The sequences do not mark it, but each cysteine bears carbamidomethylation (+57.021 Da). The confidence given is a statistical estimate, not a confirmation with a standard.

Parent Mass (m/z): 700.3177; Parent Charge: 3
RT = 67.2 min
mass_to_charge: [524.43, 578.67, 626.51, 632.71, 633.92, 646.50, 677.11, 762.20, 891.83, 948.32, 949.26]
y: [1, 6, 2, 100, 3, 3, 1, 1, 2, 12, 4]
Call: NSCISGNNFSWSLQWNGK
How sure: weak
Ions assigned: y5 or b16+++ = 632.71, b16++ = 948.32

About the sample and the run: Material from Homo sapiens was analysed. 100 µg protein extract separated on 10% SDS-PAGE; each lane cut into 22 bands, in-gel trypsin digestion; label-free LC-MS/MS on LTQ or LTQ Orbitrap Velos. Recorded for this sample: material: carotid atherosclerotic plaque tissue; clinical group: carotid atherosclerosis; method: SDS-PAGE in-gel tryptic digest, label-free LC-MS/MS; fraction: gel band 3. Cleavage enzyme: trypsin. Frag. method: CID. The fragment scans are low resolution (about ±0.5 m/z).